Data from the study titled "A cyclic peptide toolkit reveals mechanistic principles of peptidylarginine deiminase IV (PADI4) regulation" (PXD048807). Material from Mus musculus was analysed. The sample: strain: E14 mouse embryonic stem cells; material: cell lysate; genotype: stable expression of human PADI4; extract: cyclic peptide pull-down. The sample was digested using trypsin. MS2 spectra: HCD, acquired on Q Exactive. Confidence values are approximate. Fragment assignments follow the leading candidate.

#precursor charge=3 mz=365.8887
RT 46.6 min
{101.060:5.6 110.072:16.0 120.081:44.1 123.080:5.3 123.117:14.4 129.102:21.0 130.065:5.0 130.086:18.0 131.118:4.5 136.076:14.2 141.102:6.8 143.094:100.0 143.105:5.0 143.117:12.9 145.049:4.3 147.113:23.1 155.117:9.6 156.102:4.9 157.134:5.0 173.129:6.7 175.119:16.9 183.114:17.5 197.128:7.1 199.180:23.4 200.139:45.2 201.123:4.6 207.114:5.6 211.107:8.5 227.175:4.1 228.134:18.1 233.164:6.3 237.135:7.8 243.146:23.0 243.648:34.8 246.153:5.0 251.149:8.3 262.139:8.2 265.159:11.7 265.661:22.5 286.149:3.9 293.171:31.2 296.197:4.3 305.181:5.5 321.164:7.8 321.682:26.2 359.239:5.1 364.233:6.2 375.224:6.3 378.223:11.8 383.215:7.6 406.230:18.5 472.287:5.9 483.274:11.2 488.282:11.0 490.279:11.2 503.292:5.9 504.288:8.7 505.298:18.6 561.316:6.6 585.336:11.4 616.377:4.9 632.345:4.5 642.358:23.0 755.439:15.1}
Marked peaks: 147.113: y1 +K, 305.181: y3 +GT, 406.230: y4 +T, 505.298: y5 +V, 642.358: y6 +H, 321.682: y6 2+, 755.439: y7 +I, 378.223: y7 2+, 228.134: b2 +LN, 129.102: y1-H2O, 130.086: y1-NH3, 483.274: y9-NH3 2+, 211.107: b2-NH3, 200.139: a2, 364.233: int(IIH), 110.072: H immonium
Top candidate: LNIIHVTGTK (prob. 0.99)
Modifications: none
Precursor mass error: -0.5 ppm
Bonds covered: 7 of 9
Source protein: Folylpolyglutamate synthase, mitochondrial (Fpgs, P48760)
Residues: 96-105
Taxon: Mus musculus